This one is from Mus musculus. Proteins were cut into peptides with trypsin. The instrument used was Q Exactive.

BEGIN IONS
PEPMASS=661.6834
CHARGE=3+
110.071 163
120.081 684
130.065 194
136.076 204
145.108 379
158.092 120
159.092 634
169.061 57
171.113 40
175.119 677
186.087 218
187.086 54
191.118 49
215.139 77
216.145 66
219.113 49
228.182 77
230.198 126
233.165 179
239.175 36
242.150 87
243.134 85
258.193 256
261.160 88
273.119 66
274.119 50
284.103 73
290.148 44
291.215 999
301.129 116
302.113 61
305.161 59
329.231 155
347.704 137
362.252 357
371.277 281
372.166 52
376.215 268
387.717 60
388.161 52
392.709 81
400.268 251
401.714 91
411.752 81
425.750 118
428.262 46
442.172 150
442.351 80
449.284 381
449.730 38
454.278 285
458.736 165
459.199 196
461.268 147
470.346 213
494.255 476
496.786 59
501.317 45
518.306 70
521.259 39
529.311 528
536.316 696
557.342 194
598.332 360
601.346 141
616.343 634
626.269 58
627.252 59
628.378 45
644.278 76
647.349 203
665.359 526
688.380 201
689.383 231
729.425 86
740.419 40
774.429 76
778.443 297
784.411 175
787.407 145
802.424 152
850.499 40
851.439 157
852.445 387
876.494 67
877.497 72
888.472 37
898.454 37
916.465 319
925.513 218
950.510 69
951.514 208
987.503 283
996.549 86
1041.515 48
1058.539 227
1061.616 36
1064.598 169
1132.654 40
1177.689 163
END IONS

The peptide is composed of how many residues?
16 amino acid residues.

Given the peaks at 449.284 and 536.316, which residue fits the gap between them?
A gap of 87.032 fits serine (S), residue mass 87.032.

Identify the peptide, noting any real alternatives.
{"[+144.1021]-ALAESWNAAFLESSAK[+144.1021]": "99%"}

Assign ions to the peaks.
291.215 y1, 362.252 y2, 449.284 y3, 536.316 y4, 665.359 y5, 778.443 y6, 925.513 y7, 996.549 y8, 216.145 b1, 329.231 b2, 400.268 b3, 529.311 b4, 616.343 b5, 802.424 b6, 916.465 b7, 987.503 b8, 1058.539 b9, 518.306 y4-H2O, 647.349 y5-H2O, 598.332 b5-H2O, 784.411 b6-H2O, 898.454 b7-H2O, 1041.515 b9-NH3, 501.317 a4, 774.429 a6, 888.472 a7, 158.092 int NA-CO, 186.087 int NA, 191.118 int AF-CO, 215.139 int LE-CO, 219.113 int AF, 233.165 int FL-CO, 243.134 int LE, 261.160 int FL, 274.119 int SW, 290.148 int AAF, 301.129 int WN, 372.166 int WNA, 388.161 int SWN, 459.199 int SWNA, 120.081 F immonium, 159.092 W immonium, 145.108 tag ion

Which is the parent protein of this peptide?
GTP-binding protein Rheb (Rheb, Q921J2), residues 136 to 151.